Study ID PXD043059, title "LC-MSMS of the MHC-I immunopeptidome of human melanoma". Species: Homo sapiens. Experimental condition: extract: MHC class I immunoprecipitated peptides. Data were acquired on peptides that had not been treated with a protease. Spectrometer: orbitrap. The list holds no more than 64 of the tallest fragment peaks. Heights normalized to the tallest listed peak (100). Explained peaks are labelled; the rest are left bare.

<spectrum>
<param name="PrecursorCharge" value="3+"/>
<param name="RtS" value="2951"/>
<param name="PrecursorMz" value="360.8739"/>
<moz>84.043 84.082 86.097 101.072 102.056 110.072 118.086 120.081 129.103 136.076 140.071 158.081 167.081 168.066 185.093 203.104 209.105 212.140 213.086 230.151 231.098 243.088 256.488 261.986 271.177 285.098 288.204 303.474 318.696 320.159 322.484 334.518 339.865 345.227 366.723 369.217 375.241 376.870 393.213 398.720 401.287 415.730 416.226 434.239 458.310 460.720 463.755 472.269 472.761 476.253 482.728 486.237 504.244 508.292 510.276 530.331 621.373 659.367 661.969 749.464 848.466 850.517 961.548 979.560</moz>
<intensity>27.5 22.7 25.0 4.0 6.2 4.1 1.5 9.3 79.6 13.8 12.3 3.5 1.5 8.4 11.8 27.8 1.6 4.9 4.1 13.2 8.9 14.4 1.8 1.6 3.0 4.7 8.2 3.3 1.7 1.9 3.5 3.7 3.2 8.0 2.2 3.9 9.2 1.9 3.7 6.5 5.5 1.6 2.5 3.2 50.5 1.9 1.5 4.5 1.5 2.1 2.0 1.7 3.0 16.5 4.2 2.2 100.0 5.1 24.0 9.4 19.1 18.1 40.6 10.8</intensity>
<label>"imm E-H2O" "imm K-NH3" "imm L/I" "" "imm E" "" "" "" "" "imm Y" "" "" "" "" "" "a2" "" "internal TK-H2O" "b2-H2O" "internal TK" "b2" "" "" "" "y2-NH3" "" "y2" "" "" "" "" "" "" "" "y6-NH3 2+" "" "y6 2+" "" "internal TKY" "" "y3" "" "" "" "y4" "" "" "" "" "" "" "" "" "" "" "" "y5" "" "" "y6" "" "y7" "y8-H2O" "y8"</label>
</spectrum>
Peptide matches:
* TETKYGIRI (confidence 0.99)
Intensity explained: 59%
Protein match: Phospholipase D1 (PLD1, Q13393)
Location: 291-299
Taxon: Homo sapiens
Observed mass: 1079.600 Da